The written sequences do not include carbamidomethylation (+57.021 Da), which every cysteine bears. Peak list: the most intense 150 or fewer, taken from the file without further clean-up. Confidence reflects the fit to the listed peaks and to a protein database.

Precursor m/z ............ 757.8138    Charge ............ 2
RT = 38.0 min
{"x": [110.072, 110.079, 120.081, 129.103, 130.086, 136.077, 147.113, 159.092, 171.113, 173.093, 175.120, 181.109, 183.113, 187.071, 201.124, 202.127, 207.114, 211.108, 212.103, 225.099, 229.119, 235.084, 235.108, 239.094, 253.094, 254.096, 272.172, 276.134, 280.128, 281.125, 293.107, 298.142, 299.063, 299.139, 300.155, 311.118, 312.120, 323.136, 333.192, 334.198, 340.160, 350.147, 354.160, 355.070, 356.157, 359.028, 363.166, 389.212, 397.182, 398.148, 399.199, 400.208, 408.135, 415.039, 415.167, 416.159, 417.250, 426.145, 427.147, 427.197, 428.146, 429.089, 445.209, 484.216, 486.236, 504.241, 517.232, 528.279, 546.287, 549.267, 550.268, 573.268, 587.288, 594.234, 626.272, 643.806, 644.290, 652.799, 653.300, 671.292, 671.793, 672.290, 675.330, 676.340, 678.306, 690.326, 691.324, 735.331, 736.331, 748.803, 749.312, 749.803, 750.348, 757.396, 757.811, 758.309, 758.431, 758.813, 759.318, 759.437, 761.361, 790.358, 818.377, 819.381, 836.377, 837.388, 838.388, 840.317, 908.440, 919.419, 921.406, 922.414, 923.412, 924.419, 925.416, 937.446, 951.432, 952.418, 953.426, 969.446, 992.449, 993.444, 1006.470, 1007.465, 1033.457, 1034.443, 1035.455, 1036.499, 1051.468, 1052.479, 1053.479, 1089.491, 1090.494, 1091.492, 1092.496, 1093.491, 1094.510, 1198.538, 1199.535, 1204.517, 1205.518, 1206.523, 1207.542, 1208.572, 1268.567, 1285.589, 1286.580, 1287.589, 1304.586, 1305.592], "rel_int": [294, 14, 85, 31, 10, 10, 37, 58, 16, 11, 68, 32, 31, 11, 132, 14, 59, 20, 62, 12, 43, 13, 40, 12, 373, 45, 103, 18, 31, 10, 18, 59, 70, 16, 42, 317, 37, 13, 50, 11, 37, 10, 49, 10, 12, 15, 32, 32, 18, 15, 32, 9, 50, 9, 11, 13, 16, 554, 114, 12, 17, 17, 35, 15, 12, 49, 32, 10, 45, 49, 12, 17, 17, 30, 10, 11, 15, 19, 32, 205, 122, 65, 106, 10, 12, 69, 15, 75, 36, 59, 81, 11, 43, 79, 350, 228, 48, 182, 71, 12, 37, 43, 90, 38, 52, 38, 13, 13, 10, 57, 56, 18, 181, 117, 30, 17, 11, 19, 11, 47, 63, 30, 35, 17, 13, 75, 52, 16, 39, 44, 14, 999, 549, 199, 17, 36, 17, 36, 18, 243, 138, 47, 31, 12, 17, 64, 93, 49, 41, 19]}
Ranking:
- [Acetyl]-MHDPAMDEELER (99%)
PTMs: acetylation on the N-terminus
Calculated mass: 1513.6177 Da
Precursor error: -3.1 ppm
Intensity explained: 53%
Measured neutral mass: 1513.613 Da
Order not shown by the fragments: L10-E11
Peak labels: 1089.491 is y9+; 426.145 is b3+; 1090.494 is y9+ 13C; 253.094 is int. HD; 311.118 is b2+; 110.072 is H immonium; 1204.517 is y10+; 671.292 is y11++; 1091.492 is y9+ 13C2; 1205.518 is y10+ 13C; 671.793 is y11++ 13C; 427.147 is b3+ 13C; 675.330 is y5+; 749.312 is p-NH3++; 175.120 is y1+; 672.290 is y11++ 13C2; 992.449 is y8+; 748.803 is p-H2O++; 921.406 is y7+; 408.135 is b3-H2O+; 1206.523 is y10+ 13C2; 546.287 is y4+; 254.096 is int. HD 13C; 790.358 is y6+; 312.120 is b2+ 13C; 993.444 is y8+ 13C; 594.234 is b5+; 293.107 is b2-H2O+; 922.414 is y7+ 13C; 1092.496 is y9+ 13C3; 417.250 is y3+; 398.148 is a3+; 225.099 is int. HD-CO; 415.167 is int. DPAM; 528.279 is y4-H2O+; 350.147 is int. HDP

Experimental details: Sample origin: Homo sapiens. The fragments were produced by HCD.